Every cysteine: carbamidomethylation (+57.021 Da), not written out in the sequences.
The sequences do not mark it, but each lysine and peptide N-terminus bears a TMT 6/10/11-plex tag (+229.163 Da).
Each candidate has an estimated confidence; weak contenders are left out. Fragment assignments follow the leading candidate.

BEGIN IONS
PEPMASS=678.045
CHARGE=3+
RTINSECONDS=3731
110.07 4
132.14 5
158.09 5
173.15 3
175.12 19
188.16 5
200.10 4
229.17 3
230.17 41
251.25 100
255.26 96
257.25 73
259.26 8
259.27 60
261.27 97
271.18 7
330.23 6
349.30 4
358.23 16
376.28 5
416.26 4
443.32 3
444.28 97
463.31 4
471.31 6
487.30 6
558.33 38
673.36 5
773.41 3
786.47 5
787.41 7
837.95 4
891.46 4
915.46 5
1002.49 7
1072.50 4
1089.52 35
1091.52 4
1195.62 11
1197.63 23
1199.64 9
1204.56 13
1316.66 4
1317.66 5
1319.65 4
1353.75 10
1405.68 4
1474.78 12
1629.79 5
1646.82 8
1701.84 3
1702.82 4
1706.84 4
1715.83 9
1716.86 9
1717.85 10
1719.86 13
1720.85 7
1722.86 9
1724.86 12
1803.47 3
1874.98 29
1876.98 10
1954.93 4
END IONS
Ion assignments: y1 +R = 175.12; y3 +QI = 416.26; y4 +A = 487.30; y5 +A = 558.33; y6 +D = 673.36; y7 +N = 787.41; y8 +Q = 915.46; y9 +S = 1002.49; y10 +S = 1089.52; y11 +D = 1204.56; y13++ +IK = 837.95; b1 +Q = 358.23; b2 +I = 471.31; b9 = 1474.78; b10++ +A = 773.41; y1-NH3 = 158.09; y2-NH3 = 271.18; y10-NH3 = 1072.50; a1 = 330.23; a2 = 443.32; cleaved tag = 230.17
First choice: QIKDSSQNDAAQIR (99%)
Formula: C79[13C]8H148N24[15N]2O29; Calculated monoisotopic mass: 2031.1115 Da; Cleavages seen: 12 of 13; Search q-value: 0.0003; Taxon: Mytilus galloprovincialis; Neutral mass: 2031.113 Da; Residues the ladder does not order: Q12-I13

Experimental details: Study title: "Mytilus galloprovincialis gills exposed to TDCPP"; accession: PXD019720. The biological source of the sample is Mytilus galloprovincialis. Recorded for this sample: run type: fraction series; material: gills; mixed conditions: control, solvent control (acetone) and TDCPP 10 µg/L at 7 and 28 days; extract: high pH reversed-phase peptide fraction; fraction: fraction 4. The protease here was trypsin. Which instrument? LTQ Orbitrap Elite.